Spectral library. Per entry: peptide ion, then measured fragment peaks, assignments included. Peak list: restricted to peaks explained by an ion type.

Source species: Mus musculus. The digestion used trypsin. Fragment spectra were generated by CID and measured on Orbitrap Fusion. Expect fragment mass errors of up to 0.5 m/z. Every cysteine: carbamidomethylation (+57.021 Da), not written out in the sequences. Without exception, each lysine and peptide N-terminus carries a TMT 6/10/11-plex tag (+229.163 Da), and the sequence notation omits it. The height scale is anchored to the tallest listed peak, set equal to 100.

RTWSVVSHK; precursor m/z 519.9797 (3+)
257.3(25%) y2^2+
300.8(27%) y3^2+
350.5(30%) y4^2+
376.3(92%) y1
377.4(24%) y1 M+1
430.2(26%) b5^2+
480.3(52%) b6^2+
513.4(48%) y2
578.0(19%) y8-18^2+
592.2(35%) b8^2+
600.5(100%) y3
601.4(35%) y3 M+1
699.6(18%) y4
859.6(18%) b5
Confidence: 95%

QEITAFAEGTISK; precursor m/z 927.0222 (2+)
358.4(22%) b1
376.4(17%) y1
463.4(44%) y2
487.5(79%) b2
572.6(13%) a3
576.5(16%) y3
600.4(65%) b3
677.5(14%) y4
701.5(41%) b4
734.6(84%) y5
754.5(21%) b5-18
772.6(60%) b5
863.6(43%) y6
891.6(21%) a6
918.2(93%) precursor-18^2+
919.6(54%) b6
934.7(36%) y7
990.7(42%) b7
1081.8(69%) y8
1119.7(69%) b8
1152.8(53%) y9
1176.8(10%) b9
1253.8(100%) y10
1254.8(18%) y10 M+1
1277.9(21%) b10
1366.9(54%) y11
1372.9(17%) b11-18
1390.8(14%) b11
1478.0(15%) b12 or y12-18
1496.0(28%) y12
Confidence: 99%

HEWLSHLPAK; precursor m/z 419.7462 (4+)
272.6(100%) y3^2+
329.3(14%) y4^2+
367.4(6%) b1
376.4(27%) y1
410.8(10%) b8^3+
441.5(13%) y6^2+
447.4(10%) y2
496.4(8%) b2
497.8(9%) y7^2+
501.4(16%) b6-18^2+
510.4(58%) b6^2+
544.4(51%) y3
545.4(7%) y3 M+1
566.9(63%) b7^2+
Confidence: 99%

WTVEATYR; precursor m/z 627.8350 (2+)
388.3(9%) a1
416.5(35%) b1
510.4(79%) y4
517.7(19%) b2
616.3(19%) b3
619.0(71%) precursor-18^2+
639.5(20%) y5
738.7(14%) y6
745.5(100%) b4
816.5(22%) b5
839.6(70%) y7
899.6(8%) b6-18
917.7(22%) b6
1052.7(11%) a7
1062.6(19%) b7-18
1080.7(51%) b7
Confidence: 99%